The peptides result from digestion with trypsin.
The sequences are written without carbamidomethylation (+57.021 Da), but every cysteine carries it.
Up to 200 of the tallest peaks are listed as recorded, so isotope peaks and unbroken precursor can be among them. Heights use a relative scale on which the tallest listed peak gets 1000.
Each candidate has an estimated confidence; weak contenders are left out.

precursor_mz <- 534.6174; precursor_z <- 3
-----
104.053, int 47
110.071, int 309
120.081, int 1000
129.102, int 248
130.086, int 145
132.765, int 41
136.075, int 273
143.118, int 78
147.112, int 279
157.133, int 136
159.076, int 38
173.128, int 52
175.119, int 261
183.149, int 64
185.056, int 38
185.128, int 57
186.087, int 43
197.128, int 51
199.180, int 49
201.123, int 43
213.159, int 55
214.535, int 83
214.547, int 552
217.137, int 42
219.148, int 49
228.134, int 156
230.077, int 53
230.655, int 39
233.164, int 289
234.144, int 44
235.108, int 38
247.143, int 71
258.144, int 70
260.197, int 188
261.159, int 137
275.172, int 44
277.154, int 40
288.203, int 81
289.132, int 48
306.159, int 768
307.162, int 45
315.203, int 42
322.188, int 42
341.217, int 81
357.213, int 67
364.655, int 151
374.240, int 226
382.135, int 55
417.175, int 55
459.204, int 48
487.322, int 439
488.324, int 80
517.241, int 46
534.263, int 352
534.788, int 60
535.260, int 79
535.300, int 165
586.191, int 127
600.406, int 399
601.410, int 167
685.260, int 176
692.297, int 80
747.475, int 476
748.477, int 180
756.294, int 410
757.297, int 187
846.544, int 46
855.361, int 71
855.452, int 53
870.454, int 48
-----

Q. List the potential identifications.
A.
1. GM[+15.9949]HEDVAVFIINLK: very high

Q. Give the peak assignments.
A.
104.053,immonium M
110.071,immonium H
120.081,immonium F
129.102,y1-H2O+
130.086,y1-NH3+
147.112,y1+
219.148,internal VF-CO
228.134,internal IN
233.164,internal FI-CO
247.143,internal VF
260.197,y2+
261.159,internal FI
341.217,internal IIN
357.213,y3-NH3+
374.240,y3+
382.135,internal HED
487.322,y4+
488.324,y4+ iso1
586.191,b5+
600.406,y5+
601.410,y5+ iso1
685.260,b6+
692.297,b7-CH4SO+
747.475,y6+
748.477,y6+ iso1
756.294,b7+
757.297,b7+ iso1
846.544,y7+
855.361,b8+